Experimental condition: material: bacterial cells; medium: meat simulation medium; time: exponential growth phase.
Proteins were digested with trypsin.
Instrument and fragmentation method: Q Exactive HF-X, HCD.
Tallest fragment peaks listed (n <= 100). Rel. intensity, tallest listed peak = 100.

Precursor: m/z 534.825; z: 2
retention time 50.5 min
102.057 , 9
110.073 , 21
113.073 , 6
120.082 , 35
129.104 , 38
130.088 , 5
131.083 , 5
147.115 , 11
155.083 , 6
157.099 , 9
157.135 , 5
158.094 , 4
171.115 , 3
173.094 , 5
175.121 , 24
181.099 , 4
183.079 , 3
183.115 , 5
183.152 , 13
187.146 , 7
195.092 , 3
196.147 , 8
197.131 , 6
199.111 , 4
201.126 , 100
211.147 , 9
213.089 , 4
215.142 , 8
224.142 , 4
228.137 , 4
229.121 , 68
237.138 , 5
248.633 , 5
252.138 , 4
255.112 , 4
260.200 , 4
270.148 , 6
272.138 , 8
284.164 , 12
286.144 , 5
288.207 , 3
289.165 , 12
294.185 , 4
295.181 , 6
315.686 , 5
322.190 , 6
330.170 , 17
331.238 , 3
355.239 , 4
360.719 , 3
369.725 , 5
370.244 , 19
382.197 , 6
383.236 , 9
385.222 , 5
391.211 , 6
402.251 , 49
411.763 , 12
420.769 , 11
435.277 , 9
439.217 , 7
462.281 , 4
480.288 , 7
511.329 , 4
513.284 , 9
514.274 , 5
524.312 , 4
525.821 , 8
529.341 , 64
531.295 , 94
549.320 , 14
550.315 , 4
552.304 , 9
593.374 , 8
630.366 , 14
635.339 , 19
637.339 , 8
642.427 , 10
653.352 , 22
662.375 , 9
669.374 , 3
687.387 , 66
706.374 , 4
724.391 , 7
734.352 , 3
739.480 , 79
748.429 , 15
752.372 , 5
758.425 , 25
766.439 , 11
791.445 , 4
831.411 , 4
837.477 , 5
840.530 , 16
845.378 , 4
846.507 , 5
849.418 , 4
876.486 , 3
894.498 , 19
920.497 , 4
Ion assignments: 129.10 y1-H2O, 130.09 y1-NH3, 147.12 y1, 201.13 a2, 229.12 b2, 252.14 PTA-H2O internal, 260.20 y2, 270.15 PTA internal, 330.17 b3, 331.24 y3, 370.24 y7(2+), 383.24 LPTA internal, 411.76 y8-H2O(2+), 420.77 y8(2+), 480.29 PLPTA internal, 511.33 y5-H2O, 525.82 p-H2O(2+), 529.34 y5, 593.37 PLPTAL internal, 642.43 y6, 739.48 y7, 791.45 b8-H2O, 840.53 y8
Putative peptide: DLTPLPTALK - very strong, 99%
Mods: none
Monoisotopic mass: 1067.6227 Da
Explained intensity: 39%
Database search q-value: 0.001